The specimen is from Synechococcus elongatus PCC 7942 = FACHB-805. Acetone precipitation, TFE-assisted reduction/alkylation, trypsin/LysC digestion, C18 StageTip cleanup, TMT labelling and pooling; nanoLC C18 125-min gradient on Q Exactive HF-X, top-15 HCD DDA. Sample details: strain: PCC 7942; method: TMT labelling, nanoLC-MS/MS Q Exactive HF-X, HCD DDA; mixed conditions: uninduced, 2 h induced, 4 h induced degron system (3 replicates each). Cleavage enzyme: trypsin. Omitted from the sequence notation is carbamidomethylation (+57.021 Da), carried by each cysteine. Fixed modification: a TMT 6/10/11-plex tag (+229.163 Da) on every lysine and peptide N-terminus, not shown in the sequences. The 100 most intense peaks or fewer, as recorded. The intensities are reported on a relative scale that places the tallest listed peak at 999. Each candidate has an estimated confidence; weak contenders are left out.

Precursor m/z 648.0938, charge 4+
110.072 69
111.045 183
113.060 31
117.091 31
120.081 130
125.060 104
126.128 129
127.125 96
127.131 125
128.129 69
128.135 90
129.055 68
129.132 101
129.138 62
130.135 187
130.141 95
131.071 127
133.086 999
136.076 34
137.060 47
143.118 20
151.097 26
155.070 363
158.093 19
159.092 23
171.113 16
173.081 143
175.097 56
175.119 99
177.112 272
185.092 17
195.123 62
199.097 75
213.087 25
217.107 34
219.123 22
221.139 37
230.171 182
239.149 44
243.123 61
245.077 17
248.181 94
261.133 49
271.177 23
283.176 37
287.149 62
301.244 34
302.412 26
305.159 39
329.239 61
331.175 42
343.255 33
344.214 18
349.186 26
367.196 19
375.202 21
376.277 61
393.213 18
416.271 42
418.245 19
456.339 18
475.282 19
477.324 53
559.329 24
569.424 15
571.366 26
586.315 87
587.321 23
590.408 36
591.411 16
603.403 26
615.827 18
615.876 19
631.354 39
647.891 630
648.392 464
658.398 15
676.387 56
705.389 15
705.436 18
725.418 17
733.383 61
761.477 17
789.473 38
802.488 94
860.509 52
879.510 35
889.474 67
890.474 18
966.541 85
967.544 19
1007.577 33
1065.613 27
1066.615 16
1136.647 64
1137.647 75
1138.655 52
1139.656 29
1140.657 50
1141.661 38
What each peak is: 376.28 -> y1 | 477.32 -> y2 | 590.41 -> y3 | 705.44 -> y4 | 802.49 -> y5 | 344.21 -> b1 | 586.32 -> b3 | 733.38 -> b4 | 889.47 -> b6 | 705.39 -> a4 | 120.08 -> imm. F | 230.17 -> whole tag | 126.13 -> reporter ion | 127.13 -> reporter ion | 127.13 -> reporter ion | 128.13 -> reporter ion | 128.14 -> reporter ion | 129.13 -> reporter ion | 129.14 -> reporter ion | 130.14 -> reporter ion | 130.14 -> reporter ion | 587.32 -> b3 13C | 591.41 -> y3 13C | 890.47 -> b6 13C
Candidate sequences:
1. NNQFVGLAIDEDNQPDLTK, 0.90
Modified residues: only the fixed ones | Elemental formula: C107[13C]8H183N27[15N]2O38 | Theoretical neutral mass: 2588.3488 Da | Backbone bonds with an ion: 9 of 18 | Source protein: Flavodoxin (isiB, P10340) | Measured neutral mass: 2588.346 Da | Order not shown by the fragments: N2-Q3, V5-G6, L7-Q14
Probable co-eluting peptide: VSPYIAFLR, charge 2, m/z 647.89; its peaks: 175.12 -> y1 | 416.27 -> b2 | 676.39 -> b4 | 789.47 -> b5 | 860.51 -> b6 | 879.51 -> y7 | 966.54 -> y8 | 1007.58 -> b7